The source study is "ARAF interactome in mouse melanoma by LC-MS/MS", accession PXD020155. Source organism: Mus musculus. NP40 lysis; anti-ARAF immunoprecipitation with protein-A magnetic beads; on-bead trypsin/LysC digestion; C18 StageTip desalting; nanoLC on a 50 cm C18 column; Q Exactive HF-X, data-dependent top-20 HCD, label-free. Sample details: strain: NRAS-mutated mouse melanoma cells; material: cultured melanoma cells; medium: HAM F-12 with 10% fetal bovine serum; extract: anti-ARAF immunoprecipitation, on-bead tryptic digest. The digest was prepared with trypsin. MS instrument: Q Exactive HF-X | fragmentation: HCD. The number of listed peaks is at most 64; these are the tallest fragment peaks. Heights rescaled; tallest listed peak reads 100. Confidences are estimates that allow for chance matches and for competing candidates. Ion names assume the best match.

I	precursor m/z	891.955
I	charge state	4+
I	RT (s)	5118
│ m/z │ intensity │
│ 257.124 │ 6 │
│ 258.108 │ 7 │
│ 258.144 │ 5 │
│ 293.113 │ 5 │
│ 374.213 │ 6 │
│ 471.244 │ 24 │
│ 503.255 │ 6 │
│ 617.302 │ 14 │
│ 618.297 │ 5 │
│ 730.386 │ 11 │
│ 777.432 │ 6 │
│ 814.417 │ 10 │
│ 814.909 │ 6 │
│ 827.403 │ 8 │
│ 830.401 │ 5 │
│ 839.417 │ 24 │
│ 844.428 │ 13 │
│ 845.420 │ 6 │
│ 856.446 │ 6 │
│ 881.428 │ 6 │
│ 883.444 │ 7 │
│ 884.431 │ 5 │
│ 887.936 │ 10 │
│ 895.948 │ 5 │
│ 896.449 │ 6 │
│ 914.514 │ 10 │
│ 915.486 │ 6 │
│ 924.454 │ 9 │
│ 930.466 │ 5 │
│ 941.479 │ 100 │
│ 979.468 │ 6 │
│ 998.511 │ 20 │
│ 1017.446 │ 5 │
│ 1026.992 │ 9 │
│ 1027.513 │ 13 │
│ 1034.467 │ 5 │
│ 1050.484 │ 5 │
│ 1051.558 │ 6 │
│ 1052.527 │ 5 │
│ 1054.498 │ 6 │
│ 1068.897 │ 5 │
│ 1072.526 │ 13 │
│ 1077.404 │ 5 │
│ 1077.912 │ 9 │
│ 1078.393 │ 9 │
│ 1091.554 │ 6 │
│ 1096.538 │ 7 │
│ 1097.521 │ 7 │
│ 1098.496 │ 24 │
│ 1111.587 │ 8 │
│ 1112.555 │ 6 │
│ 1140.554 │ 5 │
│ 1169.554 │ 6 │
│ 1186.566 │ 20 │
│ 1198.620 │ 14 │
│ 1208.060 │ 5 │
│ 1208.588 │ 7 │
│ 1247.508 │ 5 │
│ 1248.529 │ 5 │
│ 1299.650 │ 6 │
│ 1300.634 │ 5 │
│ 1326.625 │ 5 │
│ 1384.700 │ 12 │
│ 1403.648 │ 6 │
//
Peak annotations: 914.514 (y7), 1051.558 (y8 +H), 839.417 (y14 2+), 895.948 (y15 2+ +L), 1026.992 (y17 2+ +DF), 856.446 (y21 3+), 998.511 (b9), 1111.587 (b10 +L), 1198.620 (b11 +S), 1384.700 (b12 +W), 814.417 (b14 2+ +KD), 887.936 (b15 2+ +F), 884.431 (b23 3+), 258.144 (y2-NH3), 830.401 (y14-H2O 2+), 896.449 (y15 2+ M+1)
Peptide call: VGALWREADLSWKDFLPEGEDVHHFLLEQK (confidence 0.90)
Mods: none
Intensity explained: 25%
Source protein: Eukaryotic translation initiation factor 4 gamma 3 (Eif4g3, Q80XI3)
Position in protein: 1366-1395
Protein's organism: Mus musculus
Order not fixed by the main ion series: V1-D9, P17-V22, H24-K30